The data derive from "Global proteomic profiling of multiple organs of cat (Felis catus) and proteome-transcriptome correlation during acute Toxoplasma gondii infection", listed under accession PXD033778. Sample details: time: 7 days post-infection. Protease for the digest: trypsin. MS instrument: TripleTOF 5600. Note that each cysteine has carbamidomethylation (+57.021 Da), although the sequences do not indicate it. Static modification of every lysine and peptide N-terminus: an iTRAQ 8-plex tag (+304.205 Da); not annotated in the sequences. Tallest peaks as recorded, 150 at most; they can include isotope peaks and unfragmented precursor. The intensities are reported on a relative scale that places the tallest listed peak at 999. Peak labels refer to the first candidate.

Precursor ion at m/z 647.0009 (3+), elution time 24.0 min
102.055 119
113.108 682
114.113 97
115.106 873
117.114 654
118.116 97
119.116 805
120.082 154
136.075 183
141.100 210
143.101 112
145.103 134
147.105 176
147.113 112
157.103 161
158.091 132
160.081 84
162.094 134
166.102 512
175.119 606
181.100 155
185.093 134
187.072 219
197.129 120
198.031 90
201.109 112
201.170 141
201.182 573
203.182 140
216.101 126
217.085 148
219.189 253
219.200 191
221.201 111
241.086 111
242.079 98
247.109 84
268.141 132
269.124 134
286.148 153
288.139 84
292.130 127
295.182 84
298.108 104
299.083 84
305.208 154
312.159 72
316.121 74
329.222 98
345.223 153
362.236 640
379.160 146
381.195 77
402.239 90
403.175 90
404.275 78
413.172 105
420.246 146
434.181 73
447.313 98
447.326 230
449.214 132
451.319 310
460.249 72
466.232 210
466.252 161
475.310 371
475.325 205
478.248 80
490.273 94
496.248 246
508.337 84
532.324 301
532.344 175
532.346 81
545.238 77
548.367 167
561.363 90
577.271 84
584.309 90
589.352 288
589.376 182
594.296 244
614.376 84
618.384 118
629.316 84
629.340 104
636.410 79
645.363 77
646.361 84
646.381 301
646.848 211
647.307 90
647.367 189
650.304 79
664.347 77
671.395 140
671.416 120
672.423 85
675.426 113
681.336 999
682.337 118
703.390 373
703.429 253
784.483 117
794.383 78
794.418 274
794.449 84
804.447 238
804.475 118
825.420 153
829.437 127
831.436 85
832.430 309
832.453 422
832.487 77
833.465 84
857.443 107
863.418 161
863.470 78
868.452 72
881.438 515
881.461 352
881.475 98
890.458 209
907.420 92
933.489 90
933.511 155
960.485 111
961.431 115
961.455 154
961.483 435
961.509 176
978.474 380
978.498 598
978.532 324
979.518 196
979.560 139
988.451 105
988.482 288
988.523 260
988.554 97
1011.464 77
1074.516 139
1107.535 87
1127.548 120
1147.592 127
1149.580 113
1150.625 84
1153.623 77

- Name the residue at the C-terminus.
  Residue: arginine (R).

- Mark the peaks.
  y1 at 175.119, y3 at 466.232, y4 at 594.296, y5 at 681.336, y6 at 794.418, y7 at 881.438, y8 at 978.498, y9 at 1107.535, b1 at 362.236, b2 at 475.325, b3 at 532.344, b4 at 589.352, b7 at 832.453, b8 at 961.483, y1-NH3 at 158.091, y2-NH3 at 286.148, y3-NH3 at 449.214, y4-NH3 at 577.271, y8-H2O at 960.485, b10-H2O at 1127.548, a2 at 447.326, int. SQY at 379.160, immonium E at 102.055, immonium Y at 136.075, tag reporter at 113.108, tag reporter at 114.113, tag reporter at 115.106, tag reporter at 117.114, tag reporter at 118.116, tag reporter at 119.116, y5 isotope at 682.337

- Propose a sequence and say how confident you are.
  GLGGGGEEPSLSQYQR
Estimated probability: 99%

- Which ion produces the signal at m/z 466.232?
  The identity of the m/z 466.232 peak is y3: the last 3 residues (YQR), charge 1+.